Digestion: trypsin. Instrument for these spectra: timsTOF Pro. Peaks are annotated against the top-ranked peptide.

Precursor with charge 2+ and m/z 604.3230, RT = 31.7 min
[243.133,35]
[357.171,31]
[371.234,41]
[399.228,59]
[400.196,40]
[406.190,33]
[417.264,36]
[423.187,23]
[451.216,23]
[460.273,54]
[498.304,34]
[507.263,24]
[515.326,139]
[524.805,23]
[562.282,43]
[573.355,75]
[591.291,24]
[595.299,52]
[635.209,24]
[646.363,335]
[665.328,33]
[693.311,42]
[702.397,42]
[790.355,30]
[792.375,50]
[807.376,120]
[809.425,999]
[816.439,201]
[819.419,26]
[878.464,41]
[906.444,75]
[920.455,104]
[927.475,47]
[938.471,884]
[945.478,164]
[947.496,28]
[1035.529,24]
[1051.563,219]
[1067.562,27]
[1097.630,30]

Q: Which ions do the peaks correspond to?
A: y4 = 515.33 | y5 +M = 646.36 | y6 +Y = 809.43 | y7 +E = 938.47 | y8 +I = 1051.56 | b4 = 399.23 | b5 +Y = 562.28 | b6 +M = 693.31 | b7 +V = 792.38 | y4-NH3 = 498.30 | y7-H2O = 920.46 | a6 = 665.33 | int(IE) = 243.13 | int(YMVL) = 507.26

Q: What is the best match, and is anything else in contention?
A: {"GVIEYMVLQR": 0.99}

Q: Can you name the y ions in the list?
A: y4, y5, y6, y7 and y8.

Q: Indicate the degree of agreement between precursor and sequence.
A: The m/z calculates to 604.3288, so the error is -9.6 ppm.

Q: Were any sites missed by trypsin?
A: There are none.